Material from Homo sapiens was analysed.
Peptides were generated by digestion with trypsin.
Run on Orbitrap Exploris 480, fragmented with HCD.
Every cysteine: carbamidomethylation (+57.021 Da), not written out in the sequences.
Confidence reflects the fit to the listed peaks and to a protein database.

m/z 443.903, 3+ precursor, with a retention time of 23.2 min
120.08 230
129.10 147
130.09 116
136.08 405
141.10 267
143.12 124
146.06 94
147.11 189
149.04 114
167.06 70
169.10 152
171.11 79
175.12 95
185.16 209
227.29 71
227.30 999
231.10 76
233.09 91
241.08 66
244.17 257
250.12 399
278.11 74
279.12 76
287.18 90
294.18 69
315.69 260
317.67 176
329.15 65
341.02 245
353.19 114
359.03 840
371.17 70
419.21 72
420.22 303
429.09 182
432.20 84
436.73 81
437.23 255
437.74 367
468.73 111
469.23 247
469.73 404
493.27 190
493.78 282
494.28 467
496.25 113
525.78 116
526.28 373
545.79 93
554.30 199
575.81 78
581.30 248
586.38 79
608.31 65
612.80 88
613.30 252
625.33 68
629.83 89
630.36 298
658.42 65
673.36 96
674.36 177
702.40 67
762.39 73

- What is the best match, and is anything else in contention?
  APAVTQHAPYFK (very high, 99%)

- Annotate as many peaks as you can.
  147.11	y1
294.18	y2
554.30	y4
625.33	y5
762.39	y6
496.25	y8^2
545.79	y9^2
581.30	y10^2
629.83	y11^2
420.22	y11^3
169.10	b2
353.19	b7^2
437.23	b9^2
129.10	y1-H2O
130.09	y1-NH3
608.31	y5-NH3
141.10	a2
120.08	immonium F
136.08	immonium Y